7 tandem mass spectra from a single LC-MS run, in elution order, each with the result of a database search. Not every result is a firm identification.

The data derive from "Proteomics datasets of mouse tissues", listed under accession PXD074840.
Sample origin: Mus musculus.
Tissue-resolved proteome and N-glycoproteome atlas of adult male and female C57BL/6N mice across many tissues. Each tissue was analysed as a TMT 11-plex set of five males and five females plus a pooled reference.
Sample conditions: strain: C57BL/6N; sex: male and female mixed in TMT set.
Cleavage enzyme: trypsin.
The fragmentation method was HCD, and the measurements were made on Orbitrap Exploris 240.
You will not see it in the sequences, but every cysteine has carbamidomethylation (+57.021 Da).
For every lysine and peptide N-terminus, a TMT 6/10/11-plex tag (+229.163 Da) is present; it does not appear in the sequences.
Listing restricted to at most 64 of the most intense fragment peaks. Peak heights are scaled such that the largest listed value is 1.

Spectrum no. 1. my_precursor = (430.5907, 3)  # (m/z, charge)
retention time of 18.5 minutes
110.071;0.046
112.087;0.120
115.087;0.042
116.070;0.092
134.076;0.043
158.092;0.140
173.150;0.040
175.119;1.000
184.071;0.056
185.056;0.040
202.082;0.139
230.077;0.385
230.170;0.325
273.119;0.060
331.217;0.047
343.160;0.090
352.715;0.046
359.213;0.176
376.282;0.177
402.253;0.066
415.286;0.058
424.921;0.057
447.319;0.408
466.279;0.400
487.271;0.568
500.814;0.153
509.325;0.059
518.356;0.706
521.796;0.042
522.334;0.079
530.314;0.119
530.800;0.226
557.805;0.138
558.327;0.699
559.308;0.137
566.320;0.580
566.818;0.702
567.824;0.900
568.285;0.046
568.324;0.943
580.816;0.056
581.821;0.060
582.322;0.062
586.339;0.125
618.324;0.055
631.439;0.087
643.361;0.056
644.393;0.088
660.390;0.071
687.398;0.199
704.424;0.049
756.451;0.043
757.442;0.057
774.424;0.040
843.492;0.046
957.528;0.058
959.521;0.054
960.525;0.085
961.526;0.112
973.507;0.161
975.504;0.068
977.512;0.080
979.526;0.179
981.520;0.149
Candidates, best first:
1) EAGVGKDR	confident, 99%
Elemental formula: C49[13C]8H98N14[15N]2O17
Cleavages seen: 6 of 7
Species: Mus musculus
Neutral mass: 1288.750 Da
Labelled peaks:
ion	m/z
y1	175.119
b4-H2O	568.324
b7(2+)	558.327
b3	487.271
y7(2+)	466.279
cleaved tag	230.170
y4-NH3	687.398
b1	359.213
b6(2+)	500.814
y1-NH3	158.092
b4	586.339
R-NH3 immonium	112.087
internal-GKD	530.314
y5(2+)	402.253
y2-NH3	273.119
b5	643.361
y4	704.424
a1	331.217
y4(2+)	352.715
y6-NH3	843.492

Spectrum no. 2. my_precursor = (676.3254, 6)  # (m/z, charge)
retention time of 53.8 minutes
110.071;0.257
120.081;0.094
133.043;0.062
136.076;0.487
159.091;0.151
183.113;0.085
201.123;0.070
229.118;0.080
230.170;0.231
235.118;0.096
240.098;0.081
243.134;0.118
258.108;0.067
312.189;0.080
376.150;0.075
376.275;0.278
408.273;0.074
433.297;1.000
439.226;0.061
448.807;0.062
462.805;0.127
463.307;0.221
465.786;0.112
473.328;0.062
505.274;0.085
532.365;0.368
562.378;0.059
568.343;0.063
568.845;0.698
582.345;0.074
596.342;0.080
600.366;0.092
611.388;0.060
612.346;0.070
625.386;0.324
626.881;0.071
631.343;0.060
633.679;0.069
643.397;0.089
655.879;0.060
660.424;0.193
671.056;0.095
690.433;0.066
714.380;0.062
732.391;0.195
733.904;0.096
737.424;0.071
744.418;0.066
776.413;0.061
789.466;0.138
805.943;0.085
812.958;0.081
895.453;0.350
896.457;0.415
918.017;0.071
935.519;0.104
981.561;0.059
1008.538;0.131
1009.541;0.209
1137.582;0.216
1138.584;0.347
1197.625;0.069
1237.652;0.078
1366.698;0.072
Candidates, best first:
1) SLVLQRPQTWGDCVTWACHHWHTQYCNNIR	possible, 60%
Neutral mass: 4051.909 Da
Labelled peaks:
ion	m/z
Y immonium	136.076
H immonium	110.071
cleaved tag	230.170
W immonium	159.091
b12(2+)	805.943
b9(2+)	626.881
C(cam) immonium	133.043
Probable co-eluting peptide: LQCTYIEVEQVGK, charge 3, m/z 675.71; its peaks: y1 376.275, y2 433.297, y3 532.365, b3 631.343, y4 660.424, b4 732.391, y5 789.466, b5 895.453, b6 1008.538, b7 1137.582

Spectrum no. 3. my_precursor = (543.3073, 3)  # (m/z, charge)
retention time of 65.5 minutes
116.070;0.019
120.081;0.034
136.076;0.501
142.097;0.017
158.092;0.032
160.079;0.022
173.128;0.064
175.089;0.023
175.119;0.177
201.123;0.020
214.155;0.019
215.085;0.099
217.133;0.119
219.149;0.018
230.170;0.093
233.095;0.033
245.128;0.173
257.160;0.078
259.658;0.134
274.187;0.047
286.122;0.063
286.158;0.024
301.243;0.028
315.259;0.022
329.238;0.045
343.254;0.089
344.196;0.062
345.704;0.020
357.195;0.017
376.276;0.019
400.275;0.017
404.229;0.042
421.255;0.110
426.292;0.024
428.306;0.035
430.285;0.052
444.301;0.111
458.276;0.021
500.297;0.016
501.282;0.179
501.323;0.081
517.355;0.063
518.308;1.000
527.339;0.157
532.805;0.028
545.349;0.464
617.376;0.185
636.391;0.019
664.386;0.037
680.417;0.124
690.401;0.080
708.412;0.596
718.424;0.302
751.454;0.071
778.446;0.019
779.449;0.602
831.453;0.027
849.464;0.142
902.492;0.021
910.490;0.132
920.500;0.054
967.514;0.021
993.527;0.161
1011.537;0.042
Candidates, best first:
1) LTTYAMTVPFVR	confident, 99%
Elemental formula: C73[13C]4H123N16[15N]O19S
Cleavages seen: 11 of 11
Species: Mus musculus
Neutral mass: 1626.900 Da
Labelled peaks:
ion	m/z
y4	518.308
b5	779.449
b4	708.412
Y immonium	136.076
b3	545.349
y6	718.424
y5	617.376
y4-NH3	501.282
y1	175.119
internal-PF	245.128
b7-H2O	993.527
b3-H2O	527.339
y7	849.464
y4(2+)	259.658
b6	910.490
a4	680.417
internal-PF-CO	217.133
b2	444.301
y3	421.255
internal-MT-H2O	215.085
cleaved tag	230.170
b1	343.254
b4-H2O	690.401
y2-NH3	257.160
a5	751.454
internal-TV-CO	173.128
a3	517.355
internal-VPF	344.196
y8	920.500
y2	274.187
y3-NH3	404.229
b7	1011.537
F immonium	120.081
internal-MT	233.095
y1-NH3	158.092
y7-H2O	831.453
b2-H2O	426.292
a1	315.259
y8-H2O	902.492
internal-TV	201.123
y4-H2O	500.297

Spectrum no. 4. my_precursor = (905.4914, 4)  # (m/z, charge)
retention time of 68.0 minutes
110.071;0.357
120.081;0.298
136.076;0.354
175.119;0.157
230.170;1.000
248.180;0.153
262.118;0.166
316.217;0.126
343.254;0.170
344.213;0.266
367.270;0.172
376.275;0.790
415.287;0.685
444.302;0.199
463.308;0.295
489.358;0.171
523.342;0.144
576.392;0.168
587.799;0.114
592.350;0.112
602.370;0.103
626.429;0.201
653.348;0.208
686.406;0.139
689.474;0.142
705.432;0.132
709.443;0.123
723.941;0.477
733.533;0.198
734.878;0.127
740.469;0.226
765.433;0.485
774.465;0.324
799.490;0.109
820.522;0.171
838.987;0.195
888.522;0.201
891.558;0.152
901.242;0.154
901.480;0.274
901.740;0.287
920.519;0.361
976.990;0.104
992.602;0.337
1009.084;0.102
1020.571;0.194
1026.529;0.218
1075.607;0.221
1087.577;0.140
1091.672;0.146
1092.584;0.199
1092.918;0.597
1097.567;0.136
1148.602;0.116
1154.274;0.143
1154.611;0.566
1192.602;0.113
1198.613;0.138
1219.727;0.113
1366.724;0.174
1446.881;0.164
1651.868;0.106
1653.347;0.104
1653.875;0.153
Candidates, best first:
1) NPYSHRENLQLNQEVGAIREELLYFK	probable, 90%
Elemental formula: C157[13C]8H258N42[15N]2O47
Cleavages seen: 8 of 25
Species: Mus musculus
Neutral mass: 3617.936 Da
Labelled peaks:
ion	m/z
cleaved tag	230.170
y1	376.275
y25(3+) M+1	1092.918
H immonium	110.071
Y immonium	136.076
F immonium	120.081
b1	344.213
b15(2+)	1026.529
y25(3+)	1092.584
precursor-NH3(4+)	901.242
y2	523.342
y3	686.406
b10(2+)	734.878
a1	316.217
y4	799.490
b14(2+)	976.990

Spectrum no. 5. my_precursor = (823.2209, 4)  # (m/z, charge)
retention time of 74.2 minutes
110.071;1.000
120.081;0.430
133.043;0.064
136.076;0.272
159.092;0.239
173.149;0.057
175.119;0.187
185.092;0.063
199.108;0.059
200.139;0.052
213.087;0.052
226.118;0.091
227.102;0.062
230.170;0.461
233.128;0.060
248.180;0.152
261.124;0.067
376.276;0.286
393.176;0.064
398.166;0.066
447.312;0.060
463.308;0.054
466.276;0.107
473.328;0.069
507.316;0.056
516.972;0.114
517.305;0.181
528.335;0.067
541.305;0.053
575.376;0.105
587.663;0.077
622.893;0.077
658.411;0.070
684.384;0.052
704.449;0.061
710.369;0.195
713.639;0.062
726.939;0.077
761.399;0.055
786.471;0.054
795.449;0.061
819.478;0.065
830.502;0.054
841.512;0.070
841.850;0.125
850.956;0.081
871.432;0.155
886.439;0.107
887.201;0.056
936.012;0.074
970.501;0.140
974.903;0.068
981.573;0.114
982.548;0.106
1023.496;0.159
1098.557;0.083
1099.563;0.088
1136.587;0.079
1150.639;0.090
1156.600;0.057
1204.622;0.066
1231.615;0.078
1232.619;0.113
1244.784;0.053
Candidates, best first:
1) VFVPTGYSAFPSEILHAPEKWVK	probable, 90%
Elemental formula: C150[13C]12H244N31[15N]3O38
Cleavages seen: 7 of 22
Species: Mus musculus
Neutral mass: 3288.854 Da
Labelled peaks:
ion	m/z
H immonium	110.071
cleaved tag	230.170
F immonium	120.081
y1	376.276
Y immonium	136.076
W immonium	159.092
b3	575.376
b19(2+)	1136.587
y6(2+)	622.893
y8(2+)	726.939
y7(2+)	658.411
b6	830.502
y6	1244.784

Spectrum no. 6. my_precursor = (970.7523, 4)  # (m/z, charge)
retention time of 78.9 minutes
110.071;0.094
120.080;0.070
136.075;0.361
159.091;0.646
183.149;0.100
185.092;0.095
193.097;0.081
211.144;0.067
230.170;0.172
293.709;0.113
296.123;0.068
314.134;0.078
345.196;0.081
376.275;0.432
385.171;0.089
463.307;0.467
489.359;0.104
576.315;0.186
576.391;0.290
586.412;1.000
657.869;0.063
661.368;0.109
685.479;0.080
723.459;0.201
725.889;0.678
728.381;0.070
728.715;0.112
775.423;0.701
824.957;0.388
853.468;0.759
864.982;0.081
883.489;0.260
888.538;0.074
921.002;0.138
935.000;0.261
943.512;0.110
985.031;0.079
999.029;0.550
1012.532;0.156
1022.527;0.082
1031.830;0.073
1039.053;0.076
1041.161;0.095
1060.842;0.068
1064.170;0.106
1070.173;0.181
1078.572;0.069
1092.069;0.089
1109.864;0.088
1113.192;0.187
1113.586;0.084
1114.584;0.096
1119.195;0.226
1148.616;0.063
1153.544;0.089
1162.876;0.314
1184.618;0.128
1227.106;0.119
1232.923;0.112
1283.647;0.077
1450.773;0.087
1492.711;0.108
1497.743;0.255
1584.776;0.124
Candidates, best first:
1) DIPRVEPDVAEVVGYQWLSPSEATECFLSK	confident, 99%
Elemental formula: C169[13C]8H273N39[15N]2O54S
Cleavages seen: 20 of 29
Species: Mus musculus
Neutral mass: 3878.980 Da
Labelled peaks:
ion	m/z
b14(2+)	853.468
b12(2+)	775.423
b11(2+)	725.889
W immonium	159.091
b16(2+)	999.029
y2	463.307
y1	376.275
b13(2+)	824.957
Y immonium	136.075
y3	576.391
b15(2+)	935.000
y5	883.489
y11	1497.743
y4	723.459
b8(2+)	576.315
cleaved tag	230.170
y6	1012.532
y8	1184.618
y12	1584.776
b10(2+)	661.368
internal-IP-CO	183.149
y7 M+1	1114.584
internal-SP	185.092
internal-PSEA	385.171
b17(2+)	1092.069
b11	1450.773
y7	1113.586
b1	345.196
internal-PSE	314.134
F immonium	120.080
internal-PSE-H2O	296.123
internal-IP	211.144
b18(2+)	1148.616

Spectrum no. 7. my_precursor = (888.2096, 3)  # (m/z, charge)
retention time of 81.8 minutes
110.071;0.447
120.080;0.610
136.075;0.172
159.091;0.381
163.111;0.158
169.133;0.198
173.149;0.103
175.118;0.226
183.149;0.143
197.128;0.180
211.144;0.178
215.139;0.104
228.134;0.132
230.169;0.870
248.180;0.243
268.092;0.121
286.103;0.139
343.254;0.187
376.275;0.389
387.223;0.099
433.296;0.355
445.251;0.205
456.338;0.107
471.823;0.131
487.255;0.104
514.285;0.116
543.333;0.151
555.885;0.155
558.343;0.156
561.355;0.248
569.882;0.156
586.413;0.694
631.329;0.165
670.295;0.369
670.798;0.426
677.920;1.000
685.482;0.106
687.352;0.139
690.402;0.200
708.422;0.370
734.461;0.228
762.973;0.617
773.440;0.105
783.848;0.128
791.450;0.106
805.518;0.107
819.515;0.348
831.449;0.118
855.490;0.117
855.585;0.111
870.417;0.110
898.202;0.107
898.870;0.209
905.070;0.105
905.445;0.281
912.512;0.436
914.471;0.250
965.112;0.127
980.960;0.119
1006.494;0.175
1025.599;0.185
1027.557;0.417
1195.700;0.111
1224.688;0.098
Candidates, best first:
1) ILKEPVTDIGLLGFFQGK	confident, 99%
Elemental formula: C118[13C]12H211N24[15N]3O31
Cleavages seen: 14 of 17
Species: Mus musculus
Neutral mass: 2661.607 Da
Labelled peaks:
ion	m/z
b8(2+)	677.920
cleaved tag	230.169
b10(2+)	762.973
F immonium	120.080
y6	912.512
y1	376.275
y4	708.422
y2	433.296
b11(2+)	819.515
y3	561.355
b9(2+)	734.461
b1	343.254
y7	1025.599
b6(2+)	569.882
b4(2+)	471.823
y5	855.490
y9	1195.700
b2	456.338